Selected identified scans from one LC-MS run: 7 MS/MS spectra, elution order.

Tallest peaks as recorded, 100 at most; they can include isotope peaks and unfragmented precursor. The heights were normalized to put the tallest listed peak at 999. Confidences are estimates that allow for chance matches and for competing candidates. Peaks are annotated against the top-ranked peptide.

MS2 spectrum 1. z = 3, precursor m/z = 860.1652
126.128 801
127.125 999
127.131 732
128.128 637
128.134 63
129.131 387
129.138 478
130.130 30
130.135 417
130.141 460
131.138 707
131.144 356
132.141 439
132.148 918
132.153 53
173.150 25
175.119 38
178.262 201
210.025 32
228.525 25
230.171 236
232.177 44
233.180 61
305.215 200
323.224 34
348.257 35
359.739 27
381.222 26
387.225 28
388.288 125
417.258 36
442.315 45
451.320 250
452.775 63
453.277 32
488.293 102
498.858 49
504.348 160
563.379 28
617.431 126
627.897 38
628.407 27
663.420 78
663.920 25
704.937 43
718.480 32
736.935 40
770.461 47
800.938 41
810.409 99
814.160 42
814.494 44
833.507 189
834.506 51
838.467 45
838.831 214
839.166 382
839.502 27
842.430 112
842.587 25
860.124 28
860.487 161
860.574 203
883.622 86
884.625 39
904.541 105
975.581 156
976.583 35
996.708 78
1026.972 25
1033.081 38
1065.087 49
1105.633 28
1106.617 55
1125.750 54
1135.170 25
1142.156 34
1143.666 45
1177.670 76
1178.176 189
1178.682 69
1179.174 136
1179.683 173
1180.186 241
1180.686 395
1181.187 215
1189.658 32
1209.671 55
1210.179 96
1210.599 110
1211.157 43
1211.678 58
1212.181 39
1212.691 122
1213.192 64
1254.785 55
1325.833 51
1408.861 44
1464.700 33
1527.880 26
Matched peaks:
451.320,y1 +K(tmtpro)
883.622,y2 +K(tmtpro)
442.315,y2++
996.708,y3 +L
498.858,y3++
1125.750,y4 +E
563.379,y4++
1254.785,y5 +E
627.897,y5++
1325.833,y6 +A
663.420,y6++
736.935,y7++ +M(ox)
504.348,b2 +K(tmtpro)A
617.431,b3 +I
718.480,b4 +T
359.739,b4++
833.507,b5 +D
417.258,b5++
904.541,b6 +A
452.775,b6++
975.581,b7 +A
488.293,b7++
1106.617,b8 +M
1408.861,y7-CH4SO
704.937,y7-CH4SO++
1065.087,y14-NH3++
1189.658,b9-CH4SO
838.831,precursor-CH4SO+++
305.215,tag ion
126.128,tag reporter
127.125,tag reporter
127.131,tag reporter
128.128,tag reporter
128.134,tag reporter
129.131,tag reporter
129.138,tag reporter
130.130,tag reporter
130.135,tag reporter
130.141,tag reporter
131.138,tag reporter
131.144,tag reporter
132.141,tag reporter
132.148,tag reporter
132.153,tag reporter
453.277,b6++ M+1
663.920,y6++ M+1
834.506,b5 M+1
839.166,precursor-CH4SO+++ M+1
839.502,precursor-CH4SO+++ M+2
884.625,y2 M+1
976.583,b7 M+1
Candidates, best first: {"K(tmtpro)AITDAAMM(ox)AEELK(tmtpro)K(tmtpro)": 0.98}
Calculated mass: 2577.4692 Da | Bond coverage: 13 of 14

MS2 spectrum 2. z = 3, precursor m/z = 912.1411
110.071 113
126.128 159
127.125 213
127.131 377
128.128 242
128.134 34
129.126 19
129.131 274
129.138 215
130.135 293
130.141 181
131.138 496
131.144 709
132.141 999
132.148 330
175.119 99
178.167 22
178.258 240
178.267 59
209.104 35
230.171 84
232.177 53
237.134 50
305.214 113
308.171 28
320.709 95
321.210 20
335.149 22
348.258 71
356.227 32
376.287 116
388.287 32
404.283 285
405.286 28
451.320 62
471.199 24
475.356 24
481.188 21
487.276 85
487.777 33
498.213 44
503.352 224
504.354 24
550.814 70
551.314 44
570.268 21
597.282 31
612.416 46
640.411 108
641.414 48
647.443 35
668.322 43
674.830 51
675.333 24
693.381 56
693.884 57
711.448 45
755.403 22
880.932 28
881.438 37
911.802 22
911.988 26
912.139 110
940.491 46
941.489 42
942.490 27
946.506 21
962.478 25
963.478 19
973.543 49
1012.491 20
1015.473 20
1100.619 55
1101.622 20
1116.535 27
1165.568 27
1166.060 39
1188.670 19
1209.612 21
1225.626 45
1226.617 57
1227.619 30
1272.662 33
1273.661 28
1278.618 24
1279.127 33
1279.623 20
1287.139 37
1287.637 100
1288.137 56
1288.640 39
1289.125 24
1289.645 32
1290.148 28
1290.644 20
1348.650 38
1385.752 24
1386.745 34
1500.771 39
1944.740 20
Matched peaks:
175.119,y1 +R
335.149,y2 +C(cam)
498.213,y3 +Y
597.282,y4 +V
668.322,y5 +A
1100.619,y6 +K(tmtpro)
550.814,y6++
1272.662,y8 +GD
1385.752,y9 +L
693.381,y9++
1500.771,y10 +D
880.932,y12++ +ME
1165.568,y17++
404.283,b1 +(tmtpro)-V
503.352,b2 +V
640.411,b3 +H
320.709,b3++
711.448,b4 +A
356.227,b4++
973.543,b6 +FD
487.276,b6++
1348.650,b9 +MED
674.830,b9++
481.188,y3-NH3
376.287,a1
475.356,a2
612.416,a3
911.802,precursor+++
209.104,HA internal
237.134,VH internal
308.171,VHA internal
471.199,HAFD internal
110.071,imm. H
305.214,tag ion
126.128,tag reporter
127.125,tag reporter
127.131,tag reporter
128.128,tag reporter
128.134,tag reporter
129.126,tag reporter
129.131,tag reporter
129.138,tag reporter
130.135,tag reporter
130.141,tag reporter
131.138,tag reporter
131.144,tag reporter
132.141,tag reporter
132.148,tag reporter
321.210,b3++ M+1
405.286,b1 M+1
487.777,b6++ M+1
504.354,b2 M+1
551.314,y6++ M+1
641.414,b3 M+1
675.333,b9++ M+1
693.884,y9++ M+1
881.438,y12++ M+1
912.139,precursor+++ M+1
1101.622,y6 M+1
1166.060,y17++ M+1
1273.661,y8 M+1
1386.745,y9 M+1
Candidates, best first: {"(tmtpro)-VVHAFDMEDLGDK(tmtpro)AVYC(cam)R isolated at M+1": 0.99}
Calculated mass: 2732.3911 Da | Bond coverage: 14 of 17

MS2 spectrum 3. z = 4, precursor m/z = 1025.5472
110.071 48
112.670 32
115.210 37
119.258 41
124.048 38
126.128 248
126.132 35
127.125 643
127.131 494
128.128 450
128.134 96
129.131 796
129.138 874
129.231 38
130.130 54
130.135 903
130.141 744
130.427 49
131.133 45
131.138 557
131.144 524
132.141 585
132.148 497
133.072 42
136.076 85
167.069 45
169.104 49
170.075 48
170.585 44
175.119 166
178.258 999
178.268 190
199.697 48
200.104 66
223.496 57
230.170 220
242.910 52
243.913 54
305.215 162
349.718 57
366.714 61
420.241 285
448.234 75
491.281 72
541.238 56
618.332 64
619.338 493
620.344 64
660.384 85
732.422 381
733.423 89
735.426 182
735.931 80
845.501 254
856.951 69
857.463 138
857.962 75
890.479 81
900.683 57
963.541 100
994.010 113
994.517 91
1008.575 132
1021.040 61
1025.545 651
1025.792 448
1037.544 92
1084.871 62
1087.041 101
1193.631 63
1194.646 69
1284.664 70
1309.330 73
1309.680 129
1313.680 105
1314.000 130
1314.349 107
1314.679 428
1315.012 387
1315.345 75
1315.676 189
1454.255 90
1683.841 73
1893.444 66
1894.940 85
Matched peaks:
175.119,y1 +R
448.234,y3 +C(cam)L
660.384,y5 +VL
890.479,y7 +TE
1037.544,y8 +F
735.426,y9++ +K(tmtpro)
857.463,y11++ +ED
994.010,y14++ +GTD
1087.041,y15++ +W
1683.841,y23++
420.241,b1 +(tmtpro)-D
491.281,b2 +A
619.338,b3 +Q
732.422,b4 +I
845.501,b5 +L
1008.575,b6 +Y
1193.631,b8 +NA
963.541,b12++
1021.040,precursor-NH3++++
200.104,AQ internal
136.076,imm. Y
305.215,tag ion
126.128,tag reporter
126.132,tag reporter
127.125,tag reporter
127.131,tag reporter
128.128,tag reporter
128.134,tag reporter
129.131,tag reporter
129.138,tag reporter
130.130,tag reporter
130.135,tag reporter
130.141,tag reporter
131.133,tag reporter
131.138,tag reporter
131.144,tag reporter
132.141,tag reporter
132.148,tag reporter
620.344,b3 M+1
733.423,b4 M+1
735.931,y9++ M+1
857.962,y11++ M+1
994.517,y14++ M+1
Candidates, best first: {"(tmtpro)-DAQILYNAGENK(tmtpro)WGTDEDK(tmtpro)FTEVLC(cam)LR isolated at M+1": 0.95}
Calculated mass: 4097.1350 Da | Bond coverage: 16 of 26

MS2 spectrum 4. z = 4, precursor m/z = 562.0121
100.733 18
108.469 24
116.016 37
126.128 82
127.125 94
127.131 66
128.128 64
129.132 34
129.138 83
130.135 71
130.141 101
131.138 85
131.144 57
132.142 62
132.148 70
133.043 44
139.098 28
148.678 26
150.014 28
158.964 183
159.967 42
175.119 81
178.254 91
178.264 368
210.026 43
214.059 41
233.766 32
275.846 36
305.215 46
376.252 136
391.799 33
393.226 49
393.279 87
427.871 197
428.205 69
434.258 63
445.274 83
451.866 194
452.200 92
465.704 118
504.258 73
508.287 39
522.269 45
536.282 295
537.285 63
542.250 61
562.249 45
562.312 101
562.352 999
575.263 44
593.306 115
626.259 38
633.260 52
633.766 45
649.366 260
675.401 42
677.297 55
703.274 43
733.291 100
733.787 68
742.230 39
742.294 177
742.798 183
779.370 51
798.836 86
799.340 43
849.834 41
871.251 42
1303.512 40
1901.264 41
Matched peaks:
175.119,y1 +R
393.226,y3 +FA
522.269,y4 +E
593.306,y5 +A
779.370,y7 +GE
633.260,y11++
742.294,y13++ +SM
798.836,y14++ +I
376.252,b1 +(tmtpro)-A
536.282,b2 +C(cam)
649.366,b3 +L
504.258,y4-H2O
733.291,y13-H2O++
508.287,a2
133.043,imm. C(cam)
305.215,tag ion
126.128,tag reporter
127.125,tag reporter
127.131,tag reporter
128.128,tag reporter
129.132,tag reporter
129.138,tag reporter
130.135,tag reporter
130.141,tag reporter
131.138,tag reporter
131.144,tag reporter
132.142,tag reporter
132.148,tag reporter
537.285,b2 M+1
633.766,y11++ M+1
733.787,y13-H2O++ M+1
742.798,y13++ M+1
799.340,y14++ M+1
Candidates, best first: {"(tmtpro)-AC(cam)LISMGYDLGEAEFAR with a calcium ion in place of two protons (+37.947 Da); the site is not settled": 0.90}

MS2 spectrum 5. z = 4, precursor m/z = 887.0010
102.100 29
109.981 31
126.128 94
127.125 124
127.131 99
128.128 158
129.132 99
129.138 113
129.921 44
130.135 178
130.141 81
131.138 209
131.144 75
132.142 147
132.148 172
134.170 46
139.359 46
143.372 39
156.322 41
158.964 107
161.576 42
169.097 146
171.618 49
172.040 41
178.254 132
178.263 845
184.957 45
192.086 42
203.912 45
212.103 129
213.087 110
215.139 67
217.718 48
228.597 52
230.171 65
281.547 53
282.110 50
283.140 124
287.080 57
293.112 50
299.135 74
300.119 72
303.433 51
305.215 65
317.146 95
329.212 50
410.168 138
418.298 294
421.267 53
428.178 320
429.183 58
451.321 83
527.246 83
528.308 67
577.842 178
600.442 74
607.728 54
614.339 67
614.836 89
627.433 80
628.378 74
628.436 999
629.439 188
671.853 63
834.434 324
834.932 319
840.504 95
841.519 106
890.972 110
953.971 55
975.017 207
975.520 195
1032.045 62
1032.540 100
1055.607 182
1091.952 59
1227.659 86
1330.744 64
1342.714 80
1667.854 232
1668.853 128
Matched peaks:
451.321,y1 +K(tmtpro)
841.519,y4 +YAR
421.267,y4++
1227.659,y8
614.339,y8++
1342.714,y9 +D
671.853,y9++
1667.854,y12 +PVE
834.434,y12++
890.972,y13++ +L
975.017,y15++ +PA
1032.045,y16++ +N
418.298,b1 +(tmtpro)-L
628.436,b3 +PI
840.504,b5 +PD
1055.607,b7 +SQ
600.442,a3
169.097,PA internal
212.103,NP internal
213.087,PD internal
215.139,LT internal
282.110,PDS-H2O internal
283.140,NPA internal
300.119,PDS internal
428.178,PDSQ internal
527.246,PDSQV internal
305.215,tag ion
126.128,tag reporter
127.125,tag reporter
127.131,tag reporter
128.128,tag reporter
129.132,tag reporter
129.138,tag reporter
130.135,tag reporter
130.141,tag reporter
131.138,tag reporter
131.144,tag reporter
132.142,tag reporter
132.148,tag reporter
429.183,PDSQ internal M+1
614.836,y8++ M+1
629.439,b3 M+1
834.932,y12++ M+1
975.520,y15++ M+1
1032.540,y16++ M+1
1668.853,y12 M+1
Candidates, best first: {"(tmtpro)-LPIPDSQVLTINPALPVEDAAEDYARK(tmtpro) isolated at M+1": 0.85}
Calculated mass: 3542.9481 Da | Bond coverage: 12 of 26

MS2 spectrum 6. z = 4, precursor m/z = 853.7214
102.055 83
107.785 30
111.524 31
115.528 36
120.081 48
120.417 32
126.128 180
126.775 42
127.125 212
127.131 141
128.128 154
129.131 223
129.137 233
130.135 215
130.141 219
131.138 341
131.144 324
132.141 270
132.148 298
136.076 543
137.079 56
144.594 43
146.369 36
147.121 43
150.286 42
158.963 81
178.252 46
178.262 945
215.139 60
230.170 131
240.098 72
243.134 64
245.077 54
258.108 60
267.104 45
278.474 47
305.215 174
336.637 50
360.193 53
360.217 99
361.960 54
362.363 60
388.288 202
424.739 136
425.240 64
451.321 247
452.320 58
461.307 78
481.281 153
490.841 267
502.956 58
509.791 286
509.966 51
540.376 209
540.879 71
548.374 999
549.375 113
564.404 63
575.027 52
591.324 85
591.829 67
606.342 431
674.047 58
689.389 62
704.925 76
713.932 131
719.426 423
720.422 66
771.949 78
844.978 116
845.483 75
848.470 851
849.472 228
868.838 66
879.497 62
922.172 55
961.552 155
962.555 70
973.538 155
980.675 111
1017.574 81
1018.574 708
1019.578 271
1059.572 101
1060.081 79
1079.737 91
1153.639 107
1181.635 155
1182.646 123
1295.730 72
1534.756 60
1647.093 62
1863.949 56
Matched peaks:
451.321,y1 +K(tmtpro)
548.374,y2 +P
980.675,y3 +K(tmtpro)
490.841,y3++
1079.737,y4 +V
540.376,y4++
713.932,y6++ +EW(diox)
844.978,y8++ +FD
973.538,y10++ +EQ
1059.572,y12++ +TA
606.342,b3 +(tmtpro)-ETA
719.426,b4 +I
848.470,b5 +E
961.552,b6 +L
1018.574,b7 +G
1181.635,b8 +Y
704.925,y6-H2O++
1153.639,a8
215.139,LT internal
240.098,EQ-H2O internal
243.134,IE internal
245.077,DE internal
258.108,EQ internal
102.055,imm. E
120.081,imm. F
136.076,imm. Y
305.215,tag ion
126.128,tag reporter
127.125,tag reporter
127.131,tag reporter
128.128,tag reporter
129.131,tag reporter
129.137,tag reporter
130.135,tag reporter
130.141,tag reporter
131.138,tag reporter
131.144,tag reporter
132.141,tag reporter
132.148,tag reporter
137.079,imm. Y M+1
452.320,y1 M+1
540.879,y4++ M+1
549.375,y2 M+1
845.483,y8++ M+1
849.472,b5 M+1
962.555,b6 M+1
1019.578,b7 M+1
1060.081,y12++ M+1
1182.646,b8 M+1
Candidates, best first: {"(tmtpro)-ETAIELGYLTAEQFDEW(diox)VK(tmtpro)PK(tmtpro)": 0.85}
Calculated mass: 3410.8431 Da | Bond coverage: 14 of 20

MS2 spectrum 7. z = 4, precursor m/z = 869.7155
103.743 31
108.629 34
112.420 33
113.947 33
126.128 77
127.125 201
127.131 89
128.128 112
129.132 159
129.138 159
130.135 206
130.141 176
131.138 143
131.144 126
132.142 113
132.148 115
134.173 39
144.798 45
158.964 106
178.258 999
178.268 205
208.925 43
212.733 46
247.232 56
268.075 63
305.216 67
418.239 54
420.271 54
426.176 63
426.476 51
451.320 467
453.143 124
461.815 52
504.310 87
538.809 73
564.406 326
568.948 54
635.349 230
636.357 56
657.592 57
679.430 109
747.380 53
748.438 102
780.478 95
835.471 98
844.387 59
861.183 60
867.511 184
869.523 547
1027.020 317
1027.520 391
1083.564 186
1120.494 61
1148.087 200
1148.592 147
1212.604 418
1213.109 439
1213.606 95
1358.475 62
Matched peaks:
451.320,y1 +K(tmtpro)
564.406,y2 +L
679.430,y3 +D
780.478,y4 +T
867.511,y5 +S
504.310,b3 +(tmtpro)-AAG
635.349,b4 +M
748.438,b5 +L
835.471,b6 +S
1027.020,b16++
1083.564,b17++ +L
1148.087,b18++ +E
1212.604,b19++ +E
305.216,tag ion
126.128,tag reporter
127.125,tag reporter
127.131,tag reporter
128.128,tag reporter
129.132,tag reporter
129.138,tag reporter
130.135,tag reporter
130.141,tag reporter
131.138,tag reporter
131.144,tag reporter
132.142,tag reporter
132.148,tag reporter
636.357,b4 M+1
1027.520,b16++ M+1
1148.592,b18++ M+1
1213.109,b19++ M+1
1213.606,b19++ M+2
Candidates, best first: {"(tmtpro)-AAGMLSQLDLFSRNEDLEEIASTDLK(tmtpro) isolated at M+1": 0.99}
Calculated mass: 3473.8209 Da | Bond coverage: 13 of 25

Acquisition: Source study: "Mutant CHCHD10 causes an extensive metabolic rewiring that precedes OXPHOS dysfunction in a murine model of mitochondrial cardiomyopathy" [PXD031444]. Species: Mus musculus. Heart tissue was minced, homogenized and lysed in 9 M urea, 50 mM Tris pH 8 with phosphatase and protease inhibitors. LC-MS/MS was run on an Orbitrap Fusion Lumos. Experimental condition: material: heart. The peptides result from digestion with trypsin. Instrument: Orbitrap Fusion Lumos, HCD.